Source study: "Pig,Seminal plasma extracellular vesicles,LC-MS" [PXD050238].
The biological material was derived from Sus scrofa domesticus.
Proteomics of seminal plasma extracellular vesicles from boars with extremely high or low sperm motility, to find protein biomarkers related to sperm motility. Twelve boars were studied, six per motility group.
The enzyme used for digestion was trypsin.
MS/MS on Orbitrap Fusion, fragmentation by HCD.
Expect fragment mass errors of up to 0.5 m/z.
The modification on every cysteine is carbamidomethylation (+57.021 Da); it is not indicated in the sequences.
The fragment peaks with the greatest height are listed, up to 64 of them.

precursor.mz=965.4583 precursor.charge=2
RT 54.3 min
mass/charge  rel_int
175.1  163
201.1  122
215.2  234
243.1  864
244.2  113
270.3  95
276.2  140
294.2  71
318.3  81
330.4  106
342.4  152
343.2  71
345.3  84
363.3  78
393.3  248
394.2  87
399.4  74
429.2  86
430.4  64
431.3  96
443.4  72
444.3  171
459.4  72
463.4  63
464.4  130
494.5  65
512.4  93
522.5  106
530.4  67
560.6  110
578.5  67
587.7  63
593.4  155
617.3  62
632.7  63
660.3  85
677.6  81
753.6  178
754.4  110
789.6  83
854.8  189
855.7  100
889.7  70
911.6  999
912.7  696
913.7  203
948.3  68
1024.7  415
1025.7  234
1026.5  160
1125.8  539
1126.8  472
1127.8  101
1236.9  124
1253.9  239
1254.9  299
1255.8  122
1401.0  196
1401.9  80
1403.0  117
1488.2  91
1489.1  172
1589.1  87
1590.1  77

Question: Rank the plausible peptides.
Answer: IEVTSFQTLGTCAESMR, 99%

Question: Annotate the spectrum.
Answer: 911.6 = y8, 243.1 = b2, 912.7 = y8 M+1, 1125.8 = y10, 1126.8 = y10 M+1, 1024.7 = y9, 393.3 = y3, 1253.9 = y11, 1025.7 = y9 M+1, 1401.0 = y12, 854.8 = y7, 753.6 = y6, 175.1 = y1, 593.4 = y5, 342.4 = b3, 1236.9 = y11-17, 754.4 = y6 M+1, 522.5 = y4, 855.7 = y7 M+1, 512.4 = b5-18, 1589.1 = y14, 394.2 = y3 M+1, 677.6 = b6, 1401.9 = y12 M+1, 1590.1 = y14 M+1, 443.4 = b4, 889.7 = b8-17, 530.4 = b5

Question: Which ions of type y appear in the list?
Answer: y1, y3, y4, y5, y6, y7, y8, y9, y10, y11, y12 and y14.

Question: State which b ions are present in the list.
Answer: b2, b3, b4, b5 and b6.